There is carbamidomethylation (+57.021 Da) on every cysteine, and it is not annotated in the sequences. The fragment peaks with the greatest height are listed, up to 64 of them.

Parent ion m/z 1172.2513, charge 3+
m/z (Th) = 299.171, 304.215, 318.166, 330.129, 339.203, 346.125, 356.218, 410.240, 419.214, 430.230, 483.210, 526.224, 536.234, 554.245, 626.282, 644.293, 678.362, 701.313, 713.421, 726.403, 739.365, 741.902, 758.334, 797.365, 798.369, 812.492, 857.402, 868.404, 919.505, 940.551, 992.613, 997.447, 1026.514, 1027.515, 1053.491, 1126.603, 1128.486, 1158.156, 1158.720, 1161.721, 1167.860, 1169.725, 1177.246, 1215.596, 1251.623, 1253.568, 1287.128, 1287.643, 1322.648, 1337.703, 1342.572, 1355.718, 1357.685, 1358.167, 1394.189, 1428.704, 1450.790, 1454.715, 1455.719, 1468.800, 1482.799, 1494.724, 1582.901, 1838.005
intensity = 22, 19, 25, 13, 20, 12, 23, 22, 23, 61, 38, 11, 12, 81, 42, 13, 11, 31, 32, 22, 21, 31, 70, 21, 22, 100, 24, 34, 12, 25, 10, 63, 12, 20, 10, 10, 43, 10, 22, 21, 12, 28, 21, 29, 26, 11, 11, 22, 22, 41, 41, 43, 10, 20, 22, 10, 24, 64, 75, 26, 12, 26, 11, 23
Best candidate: LLEPFLVQADQTILGQAPAAVAEEEAEMMTLGE
Chance of being right: 90%
Molecular formula: C154H248N36O53S2 | Calculated monoisotopic mass: 3513.7259 Da | Error: +1.8 ppm | Matched intensity: 27% | Backbone bonds with an ion: 10 of 32 | Species: Synechocystis sp. | Precursor neutral mass: 3513.732 Da
Explained peaks: b7 (812.492), b12 (1355.718), b12-H2O (1337.703), b6 (713.421), b13 (1468.800), b8 (940.551), y3 (318.166), b13-H2O (1450.790), y4 (419.214), b17 (1838.005), b3 (356.218), internal PAAVA (410.240), internal VQA (299.171), internal PAAV (339.203), internal AEE (330.129), b10 (1126.603)

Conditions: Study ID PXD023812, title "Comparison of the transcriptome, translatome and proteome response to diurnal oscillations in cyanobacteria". This sample is of Synechocystis sp. PCC 6803 substr. GT-I origin. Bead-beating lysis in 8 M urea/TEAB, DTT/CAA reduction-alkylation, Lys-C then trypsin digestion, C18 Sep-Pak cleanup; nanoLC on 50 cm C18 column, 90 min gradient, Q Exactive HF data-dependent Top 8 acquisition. The digesting enzyme was trypsin. Instrument: Q Exactive HF; fragmentation: HCD.